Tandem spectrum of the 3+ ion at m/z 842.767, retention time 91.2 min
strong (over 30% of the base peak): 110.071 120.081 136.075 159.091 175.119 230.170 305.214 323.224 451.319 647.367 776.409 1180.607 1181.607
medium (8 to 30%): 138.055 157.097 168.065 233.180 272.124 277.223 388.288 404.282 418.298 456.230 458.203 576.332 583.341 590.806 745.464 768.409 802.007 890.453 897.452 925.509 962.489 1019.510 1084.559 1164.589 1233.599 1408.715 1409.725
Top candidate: (tmtpro)-VDGAEWGVDLPSVEAQLGSHR [firm]
Formula: C104[13C]7H173N29[15N]2O36
Bonds covered: 13 of 20
Protein: Plectin (PLEC, Q15149)
Protein positions: 676-696
Precursor neutral mass: 2525.279 Da
Stretches of unproven order: D2-G3, P11-V13, A15-L17, G18-H20
Peak annotations: 110.07 (imm H); 157.10 (int. GV); 159.09 (imm W); 175.12 (y1); 272.12 (int. GVD); 305.21 (cleaved tag); 404.28 (b1); 456.23 (y4); 458.20 (int. WGVD); 576.33 (b3); 590.81 (y11++); 647.37 (b4); 768.41 (y7); 776.41 (b5); 897.45 (y8); 962.49 (b6); 1019.51 (b7); 1180.61 (y11); 1181.61 (y11 13C); 1233.60 (b9); 1408.72 (y13); 1409.73 (y13 13C)

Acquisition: Sample from Homo sapiens. Digestion was done with trypsin. Instrument and fragmentation method: Orbitrap Exploris 480, HCD.